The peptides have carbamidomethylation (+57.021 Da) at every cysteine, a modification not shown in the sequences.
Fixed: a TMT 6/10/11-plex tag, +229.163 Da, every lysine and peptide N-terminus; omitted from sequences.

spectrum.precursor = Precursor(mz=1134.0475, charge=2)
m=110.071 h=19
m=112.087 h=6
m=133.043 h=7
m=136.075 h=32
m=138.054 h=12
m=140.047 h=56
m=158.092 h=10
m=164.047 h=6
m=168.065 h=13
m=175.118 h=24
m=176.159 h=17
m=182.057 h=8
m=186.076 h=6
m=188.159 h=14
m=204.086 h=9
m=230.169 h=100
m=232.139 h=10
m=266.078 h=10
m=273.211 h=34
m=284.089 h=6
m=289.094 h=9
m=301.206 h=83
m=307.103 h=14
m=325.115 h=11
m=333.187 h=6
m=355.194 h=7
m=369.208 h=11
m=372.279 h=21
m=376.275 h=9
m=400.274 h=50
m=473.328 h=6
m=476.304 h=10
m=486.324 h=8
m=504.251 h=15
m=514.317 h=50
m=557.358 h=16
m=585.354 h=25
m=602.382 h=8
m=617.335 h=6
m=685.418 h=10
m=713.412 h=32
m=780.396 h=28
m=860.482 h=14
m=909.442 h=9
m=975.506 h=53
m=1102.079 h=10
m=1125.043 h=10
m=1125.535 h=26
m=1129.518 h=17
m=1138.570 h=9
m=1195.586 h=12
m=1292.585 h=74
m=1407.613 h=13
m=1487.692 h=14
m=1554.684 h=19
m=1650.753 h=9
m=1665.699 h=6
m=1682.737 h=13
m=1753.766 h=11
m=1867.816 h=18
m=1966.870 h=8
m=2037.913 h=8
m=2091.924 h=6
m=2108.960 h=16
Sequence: AVNAQFDYGYEYLGNTGR - 99%
Mods: only the fixed ones
Molecular formula: C99[13C]4H148N25[15N]O32
Precursor mass error: -2.3 ppm
Share of listed intensity explained: 75%
Protein match: Dynein heavy chain 1, axonemal (NEMVEDRAFT_v1g60046, A7S0X9)
Residues: 1452-1469
Neutral mass: 2266.080 Da
Matched peaks:
* 112.09 = Imm-R-17
* 136.08 = Imm-Y
* 158.09 = y1-17
* 175.12 = y1
* 230.17 = cleaved tag
* 232.14 = y2
* 273.21 = a1
* 301.21 = b1
* 333.19 = y3
* 372.28 = a2
* 400.27 = b2
* 486.32 = a3
* 504.25 = y5
* 514.32 = b3
* 557.36 = a4
* 585.35 = b4
* 617.34 = y6
* 685.42 = a5
* 713.41 = b5
* 780.40 = y7
* 860.48 = b6
* 909.44 = y8
* 975.51 = b7
* 1125.04 = precursor-18^2
* 1125.54 = precursor-17^2
* 1129.52 = y10
* 1138.57 = b8
* 1195.59 = b9
* 1292.59 = y11
* 1407.61 = y12
* 1487.69 = b11
* 1554.68 = y13
* 1650.75 = b12
* 1665.70 = y14-17
* 1682.74 = y14
* 1753.77 = y15
* 1867.82 = y16
* 1966.87 = y17

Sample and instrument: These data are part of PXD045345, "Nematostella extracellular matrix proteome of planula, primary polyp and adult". The sample material stems from Nematostella vectensis. Conditions of this sample: material: decellularized mesoglea (extracellular matrix). Enzymatic digestion was performed using trypsin. The experiment used Q Exactive as its mass spectrometer.